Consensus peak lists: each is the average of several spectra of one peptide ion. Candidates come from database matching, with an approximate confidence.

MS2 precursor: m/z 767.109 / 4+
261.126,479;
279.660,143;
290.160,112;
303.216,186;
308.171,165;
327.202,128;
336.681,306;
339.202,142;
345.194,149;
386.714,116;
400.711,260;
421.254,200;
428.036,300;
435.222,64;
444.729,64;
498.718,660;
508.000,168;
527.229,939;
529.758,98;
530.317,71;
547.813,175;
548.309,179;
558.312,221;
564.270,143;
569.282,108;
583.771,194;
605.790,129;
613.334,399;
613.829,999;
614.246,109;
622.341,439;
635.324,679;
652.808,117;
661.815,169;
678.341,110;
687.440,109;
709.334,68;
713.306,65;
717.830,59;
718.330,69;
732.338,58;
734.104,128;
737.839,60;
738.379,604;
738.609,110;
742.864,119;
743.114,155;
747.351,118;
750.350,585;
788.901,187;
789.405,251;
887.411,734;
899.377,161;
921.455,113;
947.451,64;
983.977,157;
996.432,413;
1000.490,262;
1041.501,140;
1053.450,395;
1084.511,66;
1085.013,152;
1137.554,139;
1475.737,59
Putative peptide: HAVIHNQSNGS(+79.97)TYTPLQHIHN(+0.98)GQGAFR
Estimated confidence: moderate, 70%
Alternative assignments: HAVIHNQSNGST(+79.97)YTPLQHIHN(+0.98)GQGAFR - very weak, 10%; HAVIHNQS(+79.97)NGSTYTPLQHIHN(+0.98)GQGAFR - very weak, 5%; HAVIHNQSNGSTYT(+79.97)PLQHIHN(+0.98)GQGAFR - very weak, 5%
Protein: 2-oxoglutarate dehydrogenase E1 component (sucA, P0AFG3)
Position in protein: 627-653
Fragment ions (top candidate): b5++ 279.660; b3-H2O 290.160; b3 308.171; b6++ 336.681; internal PLQ 339.202; b7++ 400.711; b4 421.254; b8-H2O++ 435.222; b10++ 529.758; a5 530.317; b5 558.312; b11-H3PO4++ 564.270; y10++ 569.282; y6 635.324; y13++ 738.379; y7 750.350; y14++ 788.901; y14++ isotope 789.405; y8 887.411; y18-H3PO4++ 983.977; y9 1000.490; y20-H3PO4++ 1084.511; y20-H3PO4++ isotope 1085.013; y10 1137.554; y13 1475.737

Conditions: The sample under study is from Escherichia coli. Note that fragmentation was by HCD.